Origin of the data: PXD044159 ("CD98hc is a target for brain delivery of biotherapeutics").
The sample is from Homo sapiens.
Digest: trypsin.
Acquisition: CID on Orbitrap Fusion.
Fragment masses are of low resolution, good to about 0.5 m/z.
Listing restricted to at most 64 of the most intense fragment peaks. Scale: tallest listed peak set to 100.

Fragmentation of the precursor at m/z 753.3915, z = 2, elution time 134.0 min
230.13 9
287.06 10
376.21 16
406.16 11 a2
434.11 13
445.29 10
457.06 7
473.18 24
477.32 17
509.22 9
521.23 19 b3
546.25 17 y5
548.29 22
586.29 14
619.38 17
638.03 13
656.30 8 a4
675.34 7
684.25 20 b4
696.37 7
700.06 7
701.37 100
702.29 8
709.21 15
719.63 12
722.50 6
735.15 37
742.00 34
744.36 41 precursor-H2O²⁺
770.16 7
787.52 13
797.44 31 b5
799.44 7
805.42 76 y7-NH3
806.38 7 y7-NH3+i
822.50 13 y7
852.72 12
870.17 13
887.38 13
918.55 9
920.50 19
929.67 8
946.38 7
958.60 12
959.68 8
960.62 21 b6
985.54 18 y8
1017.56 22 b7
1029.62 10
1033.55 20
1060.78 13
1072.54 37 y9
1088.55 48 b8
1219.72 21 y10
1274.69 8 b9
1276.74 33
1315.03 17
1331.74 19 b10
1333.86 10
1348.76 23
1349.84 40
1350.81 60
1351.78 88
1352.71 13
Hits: {"(tmt)-GFSYLYGAWGR": "high"}
Mods: a TMT 6/10/11-plex tag on the N-terminus
Molecular formula: C70[13C]4H101N16[15N]O17
Error: +1.2 ppm
Cleavages seen: 10 of 10
Protein's organism: Homo sapiens